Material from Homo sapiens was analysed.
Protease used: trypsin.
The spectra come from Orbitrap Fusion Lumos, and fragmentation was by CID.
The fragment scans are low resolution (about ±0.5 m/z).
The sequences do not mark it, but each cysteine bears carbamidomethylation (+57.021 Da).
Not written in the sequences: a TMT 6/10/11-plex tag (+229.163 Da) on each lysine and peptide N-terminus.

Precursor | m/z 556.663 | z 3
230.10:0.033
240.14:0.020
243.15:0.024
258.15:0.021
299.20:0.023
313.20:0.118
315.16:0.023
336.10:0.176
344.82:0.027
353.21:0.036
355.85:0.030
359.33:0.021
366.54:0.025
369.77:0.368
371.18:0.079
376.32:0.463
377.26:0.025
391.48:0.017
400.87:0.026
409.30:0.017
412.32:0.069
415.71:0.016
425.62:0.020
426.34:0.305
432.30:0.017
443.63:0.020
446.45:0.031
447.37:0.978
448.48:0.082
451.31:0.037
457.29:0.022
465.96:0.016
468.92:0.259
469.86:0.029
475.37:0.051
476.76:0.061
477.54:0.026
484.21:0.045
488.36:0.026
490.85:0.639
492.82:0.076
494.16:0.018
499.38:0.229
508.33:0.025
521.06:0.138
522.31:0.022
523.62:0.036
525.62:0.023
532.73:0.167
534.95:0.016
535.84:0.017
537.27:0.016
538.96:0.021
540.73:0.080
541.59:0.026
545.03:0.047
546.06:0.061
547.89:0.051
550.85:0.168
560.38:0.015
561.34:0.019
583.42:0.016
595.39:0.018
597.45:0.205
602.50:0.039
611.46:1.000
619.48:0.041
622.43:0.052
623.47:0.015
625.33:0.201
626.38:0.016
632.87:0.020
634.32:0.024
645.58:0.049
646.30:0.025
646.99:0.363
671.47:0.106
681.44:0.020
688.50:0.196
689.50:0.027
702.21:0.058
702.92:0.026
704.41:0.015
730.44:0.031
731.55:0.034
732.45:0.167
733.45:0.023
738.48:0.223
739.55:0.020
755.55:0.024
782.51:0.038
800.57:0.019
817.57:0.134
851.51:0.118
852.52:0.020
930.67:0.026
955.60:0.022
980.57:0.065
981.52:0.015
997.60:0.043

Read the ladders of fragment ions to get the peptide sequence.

Precursor: m/z 556.663; charge: 3+; neutral mass: 1666.967 Da.

Beginning at water plus a proton (19.018), read the y ions from the C-terminus:
y1 376.32: +357.30 = K(+229.16)
y2 447.37: +71.05 = A
y4 688.50: +241.13 = tentatively L/I + Q, order unknown
y5 817.57: +129.07 = E
y6 930.67: +113.10 = L/I
Between the last y ion and the whole peptide (MH+): 737.30 = a gap, left open

b series, N-terminal end first, starting from the mass of a proton (1.007):
b2 488.36: +487.35 = tentatively E + E, after taking off the terminal +229.16
b3 625.33: +136.97 = H
b4 738.48: +113.15 = L/I
b5 851.51: +113.03 = L/I
b6 980.57: +129.06 = E

The steps fix {487.35}HLLE{241.13}AK, where a mass stands for residues that they leave open. Mass does not tell L from I, so L stands for either.

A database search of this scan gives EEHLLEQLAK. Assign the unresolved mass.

Gap 487.35 -> [TMT6plex]-EE (487.248)
Gap 241.13 -> QL (241.143)
The whole peptide comes to 1666.966 Da, against 1666.967 measured.

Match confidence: secure, 99%
Fragment matches:
611.46 → b8(2+)
447.37 → y2
490.85 → b6(2+)
376.32 → y1
369.77 → b4(2+)
646.99 → b9(2+)
426.34 → b5(2+)
738.48 → b4
597.45 → a3
625.33 → b3
688.50 → y4
550.85 → parent-H2O(3+)
817.57 → y5
313.20 → b3(2+)
851.51 → b5
671.47 → y4-NH3
448.48 → y2+i
980.57 → b6
689.50 → y4+i
930.67 → y6
488.36 → b2
377.26 → y1+i
852.52 → b5+i
739.55 → b4+i
626.38 → b3+i
981.52 → b6+i